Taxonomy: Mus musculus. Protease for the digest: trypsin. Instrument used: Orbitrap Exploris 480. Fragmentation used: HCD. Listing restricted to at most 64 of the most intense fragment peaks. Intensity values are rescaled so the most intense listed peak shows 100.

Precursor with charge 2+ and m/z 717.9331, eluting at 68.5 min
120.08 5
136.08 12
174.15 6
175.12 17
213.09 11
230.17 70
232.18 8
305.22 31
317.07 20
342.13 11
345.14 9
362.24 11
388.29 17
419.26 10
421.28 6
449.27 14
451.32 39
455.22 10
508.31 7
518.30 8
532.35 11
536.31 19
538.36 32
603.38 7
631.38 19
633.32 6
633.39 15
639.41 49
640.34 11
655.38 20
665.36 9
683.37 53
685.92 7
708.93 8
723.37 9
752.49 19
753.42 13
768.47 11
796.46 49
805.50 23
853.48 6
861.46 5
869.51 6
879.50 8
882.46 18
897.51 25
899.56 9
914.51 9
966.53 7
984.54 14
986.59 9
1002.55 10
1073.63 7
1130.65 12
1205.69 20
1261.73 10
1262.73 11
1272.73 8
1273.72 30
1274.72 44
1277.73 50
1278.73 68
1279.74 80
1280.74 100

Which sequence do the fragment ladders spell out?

For the precursor at m/z 717.9331 in charge state 2+, the neutral mass is 1433.852 Da.

y series from the C-terminal end, starting value H2O + H+ (19.018):
y1 451.32: +432.30 = K(+304.21)
y2 538.36: +87.04 = S
y3 639.41: +101.05 = T
y4 752.49: +113.08 = L/I
y5 899.56: +147.07 = F
y6 986.59: +87.03 = S
y7 1073.63: +87.04 = S
Delta mass, final y ion to intact peptide (MH+): 361.23 = G with the terminal +304.21

The b series goes from the N-terminus, and its starting value is a proton (1.007):
b1 362.24: +361.23 = G with the terminal +304.21
b2 449.27: +87.03 = S
b3 536.31: +87.04 = S
b4 683.37: +147.06 = F
b5 796.46: +113.09 = L/I
b6 897.51: +101.05 = T
b7 984.54: +87.03 = S
Difference between MH+ less water and the last b ion: 432.31 = K(+304.21)

So the match is (+304.21)-GSSFLTSK(+304.21), and its mass works out to 1433.838 Da. Caveat: nothing in these steps tells L from I.

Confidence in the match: 99%
Marked peaks: b4 (683.37), b5 (796.46), y3 (639.41), y1 (451.32), y2 (538.36), cleaved tag (305.22), b6 (897.51), a4 (655.38), b3 (536.31), y4 (752.49), b7 (984.54), b2 (449.27), b1 (362.24), a5 (768.47), b4-H2O (665.36), y5 (899.56), y6 (986.59), b6-H2O (879.50), p-H2O++ (708.93), b3-H2O (518.30), a3 (508.31), b7-H2O (966.53), y7 (1073.63), a2 (421.28), a6 (869.51), imm(F) (120.08)